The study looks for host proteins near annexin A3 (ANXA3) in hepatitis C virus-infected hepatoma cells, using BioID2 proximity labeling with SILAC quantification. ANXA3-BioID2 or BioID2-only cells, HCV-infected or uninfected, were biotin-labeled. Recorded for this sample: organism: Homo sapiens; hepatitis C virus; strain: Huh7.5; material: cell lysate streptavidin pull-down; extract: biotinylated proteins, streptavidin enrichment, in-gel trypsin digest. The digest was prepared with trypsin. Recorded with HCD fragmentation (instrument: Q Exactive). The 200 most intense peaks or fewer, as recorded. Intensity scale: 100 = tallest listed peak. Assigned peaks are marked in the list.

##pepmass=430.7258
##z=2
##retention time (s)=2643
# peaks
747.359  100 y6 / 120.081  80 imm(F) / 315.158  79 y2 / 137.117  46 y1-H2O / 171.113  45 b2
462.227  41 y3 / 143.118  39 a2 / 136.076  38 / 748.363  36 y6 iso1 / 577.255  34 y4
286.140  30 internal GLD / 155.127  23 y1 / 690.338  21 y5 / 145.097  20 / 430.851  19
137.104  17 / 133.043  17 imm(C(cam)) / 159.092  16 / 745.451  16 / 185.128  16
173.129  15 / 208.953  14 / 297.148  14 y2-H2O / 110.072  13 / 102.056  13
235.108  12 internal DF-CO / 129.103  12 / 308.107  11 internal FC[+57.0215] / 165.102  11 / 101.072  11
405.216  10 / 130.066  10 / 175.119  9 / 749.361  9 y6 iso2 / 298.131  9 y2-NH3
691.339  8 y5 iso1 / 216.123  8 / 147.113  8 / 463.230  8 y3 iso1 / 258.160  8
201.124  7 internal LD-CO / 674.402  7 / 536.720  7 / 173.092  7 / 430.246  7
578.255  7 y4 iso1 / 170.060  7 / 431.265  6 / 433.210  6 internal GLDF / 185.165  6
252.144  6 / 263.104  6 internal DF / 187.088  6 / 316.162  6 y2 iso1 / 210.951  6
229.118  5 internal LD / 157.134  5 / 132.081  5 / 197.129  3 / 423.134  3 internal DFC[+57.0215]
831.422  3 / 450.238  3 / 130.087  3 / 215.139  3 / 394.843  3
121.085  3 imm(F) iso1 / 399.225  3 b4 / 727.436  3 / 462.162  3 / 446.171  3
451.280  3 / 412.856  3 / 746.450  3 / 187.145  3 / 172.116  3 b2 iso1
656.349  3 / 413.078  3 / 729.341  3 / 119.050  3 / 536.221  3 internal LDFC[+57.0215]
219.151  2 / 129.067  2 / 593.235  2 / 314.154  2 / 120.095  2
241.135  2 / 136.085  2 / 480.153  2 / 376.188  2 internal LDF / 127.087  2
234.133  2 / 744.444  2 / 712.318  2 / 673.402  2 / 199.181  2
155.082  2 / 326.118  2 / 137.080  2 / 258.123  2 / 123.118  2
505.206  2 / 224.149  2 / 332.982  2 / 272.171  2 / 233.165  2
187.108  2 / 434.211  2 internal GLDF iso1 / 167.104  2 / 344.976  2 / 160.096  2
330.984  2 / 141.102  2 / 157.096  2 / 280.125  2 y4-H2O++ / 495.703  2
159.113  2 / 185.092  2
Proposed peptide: IGLDFC[+57.0215]K[+8.0142]
Certainty: very high, 99%
Other contenders: none close
Formula: C32[13C]6H61N7[15N]2O11S; Theoretical neutral mass: 859.4353 Da; Precursor mass error: +2.0 ppm; Intensity explained: 60%; Bonds covered: 6 of 6; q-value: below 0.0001; Measured neutral mass: 859.437 Da; Order not shown by the fragments: none